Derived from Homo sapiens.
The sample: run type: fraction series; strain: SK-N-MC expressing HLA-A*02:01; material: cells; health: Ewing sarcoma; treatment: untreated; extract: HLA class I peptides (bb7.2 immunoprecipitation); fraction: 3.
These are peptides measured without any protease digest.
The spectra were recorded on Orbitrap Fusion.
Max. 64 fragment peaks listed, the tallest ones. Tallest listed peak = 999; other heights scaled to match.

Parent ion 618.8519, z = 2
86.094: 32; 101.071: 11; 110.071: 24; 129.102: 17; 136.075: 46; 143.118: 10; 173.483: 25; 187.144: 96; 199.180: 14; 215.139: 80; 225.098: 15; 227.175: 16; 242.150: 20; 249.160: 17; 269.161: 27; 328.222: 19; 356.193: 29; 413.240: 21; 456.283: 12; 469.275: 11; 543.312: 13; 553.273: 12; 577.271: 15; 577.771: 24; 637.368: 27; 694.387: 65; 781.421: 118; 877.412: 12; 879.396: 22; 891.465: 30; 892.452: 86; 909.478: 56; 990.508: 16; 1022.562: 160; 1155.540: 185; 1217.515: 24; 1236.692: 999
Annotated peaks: {"y2 +HL": 269.161, "y3 +S": 356.193, "y4 +L": 469.275, "y6 +PA": 637.368, "y7 +G": 694.387, "y8 +S": 781.421, "y9 +Q": 909.478, "y10 +I": 1022.562, "b2 +TL": 215.139, "b3 +I": 328.222, "b4 +Q": 456.283, "b5 +S": 543.312, "y9-H2O": 891.465, "y9-NH3": 892.452, "a2": 187.144, "parent": 1236.692, "imm(Q)": 101.071, "imm(H)": 110.071}
Top candidate: TLIQSGPALSHL - very high
Chemical formula: C55H93N15O17
Monoisotopic mass: 1235.6874 Da
Explained intensity: 77%
Taxon: Homo sapiens
Order taken from the database: T1-L2, P7-A8, H11-L12